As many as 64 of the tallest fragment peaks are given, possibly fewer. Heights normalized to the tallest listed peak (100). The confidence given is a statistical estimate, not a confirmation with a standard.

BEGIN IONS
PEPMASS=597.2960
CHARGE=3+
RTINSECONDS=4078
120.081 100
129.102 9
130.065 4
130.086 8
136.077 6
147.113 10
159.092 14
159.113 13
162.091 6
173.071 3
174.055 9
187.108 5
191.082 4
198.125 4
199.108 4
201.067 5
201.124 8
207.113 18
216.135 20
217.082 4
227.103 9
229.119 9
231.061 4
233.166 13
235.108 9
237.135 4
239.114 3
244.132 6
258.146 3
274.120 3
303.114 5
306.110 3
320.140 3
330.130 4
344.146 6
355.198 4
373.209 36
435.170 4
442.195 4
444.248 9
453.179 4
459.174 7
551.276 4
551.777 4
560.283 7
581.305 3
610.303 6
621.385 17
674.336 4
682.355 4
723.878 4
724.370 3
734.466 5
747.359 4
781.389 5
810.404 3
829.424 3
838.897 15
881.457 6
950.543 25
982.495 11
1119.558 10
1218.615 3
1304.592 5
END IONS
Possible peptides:
1. IDDVEVHTAQTHAPEK: confident
PTMs: none
Matched intensity: 37%
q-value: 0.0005
Precursor neutral mass: 1788.866 Da
Residues whose order the peaks leave open: P14-E15
Peaks accounted for:
y1: 147.113
y3: 373.209
y3²⁺: 187.108
y4: 444.248
y5: 581.305
y6: 682.355
y7: 810.404
y8: 881.457
y9: 982.495
y10: 1119.558
y10²⁺: 560.283
y11: 1218.615
y12²⁺: 674.336
y13²⁺: 723.878
y14²⁺: 781.389
y15²⁺: 838.897
b2: 229.119
b3: 344.146
y1-H2O: 129.102
y1-NH3: 130.086
y2-H2O: 258.146
y2-NH3²⁺: 130.065
y3-H2O: 355.198
y10-H2O²⁺: 551.276
y10-NH3²⁺: 551.777
a2: 201.124
internal DDV: 330.130
internal DDVE: 459.174

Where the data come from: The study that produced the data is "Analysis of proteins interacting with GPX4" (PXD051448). This sample is of Homo sapiens origin. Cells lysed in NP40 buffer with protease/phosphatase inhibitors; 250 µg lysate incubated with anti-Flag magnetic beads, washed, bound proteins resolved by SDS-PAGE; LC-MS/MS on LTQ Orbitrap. Sample details: strain: A375; material: cell lysate; genotype: empty vector; extract: anti-Flag immunoprecipitation. Enzyme used for proteolysis: trypsin. Tandem mass spectra were obtained on LTQ Orbitrap by means of HCD fragmentation.